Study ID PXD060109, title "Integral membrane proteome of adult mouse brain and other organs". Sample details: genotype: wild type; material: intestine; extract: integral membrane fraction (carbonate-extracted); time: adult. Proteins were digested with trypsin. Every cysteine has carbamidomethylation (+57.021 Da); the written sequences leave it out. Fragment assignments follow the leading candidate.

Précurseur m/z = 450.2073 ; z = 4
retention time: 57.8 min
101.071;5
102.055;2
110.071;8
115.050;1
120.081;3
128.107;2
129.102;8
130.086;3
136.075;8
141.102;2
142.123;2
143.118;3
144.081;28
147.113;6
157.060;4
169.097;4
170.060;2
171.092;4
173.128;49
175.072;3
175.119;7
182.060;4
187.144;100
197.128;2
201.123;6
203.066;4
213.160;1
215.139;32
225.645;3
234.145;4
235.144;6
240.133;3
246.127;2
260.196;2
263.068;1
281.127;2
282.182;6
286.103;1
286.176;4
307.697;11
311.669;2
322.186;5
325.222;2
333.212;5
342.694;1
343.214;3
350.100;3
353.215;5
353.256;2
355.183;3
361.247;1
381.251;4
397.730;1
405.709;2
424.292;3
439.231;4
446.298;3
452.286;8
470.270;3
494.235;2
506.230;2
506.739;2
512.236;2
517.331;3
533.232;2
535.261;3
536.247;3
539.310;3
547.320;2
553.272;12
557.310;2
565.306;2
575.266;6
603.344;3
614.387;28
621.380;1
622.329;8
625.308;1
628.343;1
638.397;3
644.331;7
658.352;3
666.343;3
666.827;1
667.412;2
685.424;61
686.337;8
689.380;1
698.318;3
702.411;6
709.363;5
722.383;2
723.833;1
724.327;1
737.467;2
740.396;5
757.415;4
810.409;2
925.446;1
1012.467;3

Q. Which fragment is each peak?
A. 147.113 (y1) | 225.645 (y3++) | 565.306 (y4) | 622.329 (y5) | 311.669 (y5++) | 709.363 (y6) | 355.183 (y6++) | 810.409 (y7) | 405.709 (y7++) | 1012.467 (y9) | 506.739 (y9++) | 575.266 (y10++) | 698.318 (y12++) | 533.232 (y14+++) | 201.123 (b2) | 129.102 (y1-H2O) | 130.086 (y1-NH3) | 173.128 (a2) | 110.071 (immonium H) | 120.081 (immonium F)

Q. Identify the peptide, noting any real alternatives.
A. SLSDM[Oxidation]VHSDTSGDFRK
How sure: 0.99
Probably mixed in: TIAPALVSK/2 at m/z 450.28, with 215.139 (b2) | 234.145 (y2) | 286.176 (b3) | 333.212 (y3) | 446.298 (y4) | 517.331 (y5) | 614.387 (y6) | 685.424 (y7)